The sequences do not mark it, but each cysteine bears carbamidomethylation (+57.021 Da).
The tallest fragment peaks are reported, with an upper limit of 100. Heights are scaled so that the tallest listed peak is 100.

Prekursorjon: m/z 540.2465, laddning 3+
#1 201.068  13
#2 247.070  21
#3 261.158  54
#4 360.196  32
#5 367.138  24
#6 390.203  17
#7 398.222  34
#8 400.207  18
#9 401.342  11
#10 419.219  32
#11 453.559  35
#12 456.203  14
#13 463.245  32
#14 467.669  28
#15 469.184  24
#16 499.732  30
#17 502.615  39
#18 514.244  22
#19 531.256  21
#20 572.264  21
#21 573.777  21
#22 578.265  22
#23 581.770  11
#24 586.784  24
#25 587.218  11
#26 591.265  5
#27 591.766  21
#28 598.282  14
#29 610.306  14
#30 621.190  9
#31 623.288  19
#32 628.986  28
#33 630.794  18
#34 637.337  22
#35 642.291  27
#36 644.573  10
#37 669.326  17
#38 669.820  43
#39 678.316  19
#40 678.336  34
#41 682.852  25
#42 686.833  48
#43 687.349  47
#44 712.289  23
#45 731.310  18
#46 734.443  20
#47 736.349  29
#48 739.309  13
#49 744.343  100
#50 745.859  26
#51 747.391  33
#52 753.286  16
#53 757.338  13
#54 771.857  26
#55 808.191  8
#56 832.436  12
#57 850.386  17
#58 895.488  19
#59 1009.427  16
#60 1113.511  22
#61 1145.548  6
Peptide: MDLNFNKNEDHNK
ID confidence: 0.99
Modified residues: none
Monoisotopic mass: 1617.7206 Da
Precursor mass error: -1.8 ppm
Backbone bonds with an ion: 7 of 12
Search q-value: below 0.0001
Residues whose order the peaks leave open: L3-N4, N6-N8, E9-D10, N12-K13
Identified fragments: 261.158 [y2] | 398.222 [y3] | 642.291 [y5] | 499.732 [y8²⁺] | 1145.548 [y9] | 686.833 [y11²⁺] | 744.343 [y12²⁺] | 247.070 [b2] | 739.309 [y6-NH3] | 678.316 [y11-NH3²⁺] | 367.138 [internal-DHN]

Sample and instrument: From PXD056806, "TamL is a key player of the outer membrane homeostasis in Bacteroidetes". Origin (species): Flavobacterium johnsoniae. Recorded for this sample: medium: CYE medium. The proteins were cleaved with trypsin. The mass spectrometer used for acquisition was timsTOF Pro.